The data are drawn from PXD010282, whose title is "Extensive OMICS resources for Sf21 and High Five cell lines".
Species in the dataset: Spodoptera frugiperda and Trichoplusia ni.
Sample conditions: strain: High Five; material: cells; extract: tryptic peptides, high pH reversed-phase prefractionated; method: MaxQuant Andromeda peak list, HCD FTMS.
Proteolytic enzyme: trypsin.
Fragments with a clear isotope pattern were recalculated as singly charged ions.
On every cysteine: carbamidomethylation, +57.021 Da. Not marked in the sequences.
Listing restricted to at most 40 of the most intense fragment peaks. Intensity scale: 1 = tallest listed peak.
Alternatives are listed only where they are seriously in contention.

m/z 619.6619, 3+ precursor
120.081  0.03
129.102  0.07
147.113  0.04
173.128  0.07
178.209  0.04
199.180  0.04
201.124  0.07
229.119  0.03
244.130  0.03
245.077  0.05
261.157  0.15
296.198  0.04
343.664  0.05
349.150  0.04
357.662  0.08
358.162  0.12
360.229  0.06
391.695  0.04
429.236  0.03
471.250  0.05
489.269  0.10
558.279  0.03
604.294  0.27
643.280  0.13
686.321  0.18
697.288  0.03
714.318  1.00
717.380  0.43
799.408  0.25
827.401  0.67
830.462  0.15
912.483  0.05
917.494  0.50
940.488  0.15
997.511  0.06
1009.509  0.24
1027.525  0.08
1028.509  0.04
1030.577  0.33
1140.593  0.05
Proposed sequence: NERENAILSLIDEVNK - high
Mods: none
Formula: C78H133N23O29
Theoretical neutral mass: 1855.9640 Da
Precursor error: -0.0 ppm
Intensity explained: 91%
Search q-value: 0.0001
Residues whose order the peaks leave open: N1-N5, E13-V14
Assigned peaks:
120.081  0.03 "?"
129.102  0.07 "y1-H2O"
147.113  0.04 "y1"
173.128  0.07 "int. LS-CO"
178.209  0.04 "?"
199.180  0.04 "?"
201.124  0.07 "int. LS"
229.119  0.03 "int. ID"
244.130  0.03 "y2-NH3"
245.077  0.05 "int. DE"
261.157  0.15 "y2"
296.198  0.04 "?"
343.664  0.05 "?"
349.150  0.04 "b6-NH3++"
357.662  0.08 "b6++"
358.162  0.12 "int. IDE"
360.229  0.06 "?"
391.695  0.04 "?"
429.236  0.03 "int. SLID"
471.250  0.05 "?"
489.269  0.10 "y4"
558.279  0.03 "?"
604.294  0.27 "y5"
643.280  0.13 "b5"
686.321  0.18 "a6"
697.288  0.03 "b6-NH3"
714.318  1.00 "b6"
717.380  0.43 "y6"
799.408  0.25 "a7"
827.401  0.67 "b7"
830.462  0.15 "y7"
912.483  0.05 "?"
917.494  0.50 "y8"
940.488  0.15 "b8"
997.511  0.06 "?"
1009.509  0.24 "b9-H2O"
1027.525  0.08 "b9"
1028.509  0.04 "?"
1030.577  0.33 "y9"
1140.593  0.05 "b10"